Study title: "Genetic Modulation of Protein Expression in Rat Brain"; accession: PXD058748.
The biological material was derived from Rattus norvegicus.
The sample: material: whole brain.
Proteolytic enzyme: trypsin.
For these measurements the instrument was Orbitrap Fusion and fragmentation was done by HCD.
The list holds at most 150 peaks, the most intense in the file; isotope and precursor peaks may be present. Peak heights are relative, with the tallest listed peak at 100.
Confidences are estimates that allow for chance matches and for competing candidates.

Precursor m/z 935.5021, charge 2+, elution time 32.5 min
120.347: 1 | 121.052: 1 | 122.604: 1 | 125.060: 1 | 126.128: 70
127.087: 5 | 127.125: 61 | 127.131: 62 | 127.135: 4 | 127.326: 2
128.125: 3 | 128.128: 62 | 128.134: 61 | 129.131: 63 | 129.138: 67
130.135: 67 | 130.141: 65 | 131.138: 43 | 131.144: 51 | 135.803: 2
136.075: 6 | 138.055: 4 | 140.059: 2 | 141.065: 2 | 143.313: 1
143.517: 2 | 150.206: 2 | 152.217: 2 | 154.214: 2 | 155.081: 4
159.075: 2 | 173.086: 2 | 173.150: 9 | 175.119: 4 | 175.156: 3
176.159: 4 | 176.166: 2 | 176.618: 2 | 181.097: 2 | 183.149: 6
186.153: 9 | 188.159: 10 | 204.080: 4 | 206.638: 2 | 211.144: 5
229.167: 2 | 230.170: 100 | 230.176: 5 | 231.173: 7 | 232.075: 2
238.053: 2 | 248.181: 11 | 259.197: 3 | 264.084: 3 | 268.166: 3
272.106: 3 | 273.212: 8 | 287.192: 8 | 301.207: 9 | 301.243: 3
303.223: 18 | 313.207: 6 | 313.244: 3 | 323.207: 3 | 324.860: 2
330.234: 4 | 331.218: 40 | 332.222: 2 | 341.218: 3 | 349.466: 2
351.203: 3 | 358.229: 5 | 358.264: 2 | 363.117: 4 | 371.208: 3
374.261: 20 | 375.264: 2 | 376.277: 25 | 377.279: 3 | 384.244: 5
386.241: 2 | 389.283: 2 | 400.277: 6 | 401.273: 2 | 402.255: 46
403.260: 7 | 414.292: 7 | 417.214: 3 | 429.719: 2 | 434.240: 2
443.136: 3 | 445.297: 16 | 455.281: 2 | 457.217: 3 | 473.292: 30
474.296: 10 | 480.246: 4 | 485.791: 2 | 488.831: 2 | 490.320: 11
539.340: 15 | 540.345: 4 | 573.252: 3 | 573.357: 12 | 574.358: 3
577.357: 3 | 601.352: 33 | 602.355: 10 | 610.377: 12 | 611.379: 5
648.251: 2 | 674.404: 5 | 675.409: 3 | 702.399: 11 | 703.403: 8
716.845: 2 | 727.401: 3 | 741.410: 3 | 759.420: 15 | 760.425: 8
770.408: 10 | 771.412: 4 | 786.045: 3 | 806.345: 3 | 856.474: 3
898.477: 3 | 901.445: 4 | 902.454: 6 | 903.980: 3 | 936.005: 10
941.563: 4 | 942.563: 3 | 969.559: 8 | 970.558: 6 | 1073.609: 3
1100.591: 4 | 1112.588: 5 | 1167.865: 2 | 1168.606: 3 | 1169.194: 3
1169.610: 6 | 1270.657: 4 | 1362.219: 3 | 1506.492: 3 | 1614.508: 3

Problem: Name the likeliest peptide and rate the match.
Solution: {"[TMT6plex]-TAAQTGPLMC[Carbamidomethyl]AYK[TMT6plex]": 0.99}

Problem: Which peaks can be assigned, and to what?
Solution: 126.128 [reporter ion]; 127.087 [int(GP-28)]; 127.125 [reporter ion]; 127.131 [reporter ion]; 127.135 [reporter ion]; 128.125 [reporter ion]; 128.128 [reporter ion]; 128.134 [reporter ion]; 129.131 [reporter ion]; 129.138 [reporter ion]; 130.135 [reporter ion]; 130.141 [reporter ion]; 131.138 [reporter ion]; 131.144 [reporter ion]; 136.075 [imm Y]; 141.065 [int(TG-18)]; 155.081 [int(GP)]; 159.075 [int(TG)]; 183.149 [int(PL-28)]; 204.080 [int(C[Carbamidomethyl]A-28)]; 211.144 [int(PL)]; 230.170 [whole tag]; 231.173 [whole tag M+1]; 232.075 [int(C[Carbamidomethyl]A)]; 268.166 [int(GPL)]; 303.223 [a1]; 331.218 [b1]; 332.222 [b1 M+1]; 358.264 [y1-18]; 363.117 [int(MC[Carbamidomethyl]A)]; 374.261 [a2]; 375.264 [a2 M+1]; 376.277 [y1]; 377.279 [y1 M+1]; 384.244 [b2-18]; 402.255 [b2]; 403.260 [b2 M+1]; 445.297 [a3]; 455.281 [b3-18]; 473.292 [b3]; 474.296 [b3 M+1]; 539.340 [y2]; 540.345 [y2 M+1]; 573.252 [int(PLMC[Carbamidomethyl]A)]; 573.357 [a4]; 574.358 [a4 M+1]; 601.352 [b4]; 602.355 [b4 M+1]; 610.377 [y3]; 611.379 [y3 M+1]; 674.404 [a5]; 675.409 [a5 M+1]; 702.399 [b5]; 703.403 [b5 M+1]; 741.410 [b6-18]; 759.420 [b6]; 760.425 [b6 M+1]; 770.408 [y4]; 771.412 [y4 M+1]; 856.474 [b7]; 901.445 [y5]; 941.563 [a8]; 942.563 [a8 M+1]; 969.559 [b8]; 970.558 [b8 M+1]; 1100.591 [b9]; 1168.606 [y8]

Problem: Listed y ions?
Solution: y1, y2, y3, y4, y5 and y8.

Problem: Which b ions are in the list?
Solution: b1, b2, b3, b4, b5, b6, b7, b8 and b9.

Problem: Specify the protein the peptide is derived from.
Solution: Membrane-associated phosphatidylinositol transfer protein 1 (Pitpnm1, Q5U2N3), residues 179 to 191.

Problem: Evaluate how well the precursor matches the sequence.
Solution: Calculated m/z: 935.5020; error: +0.1 ppm.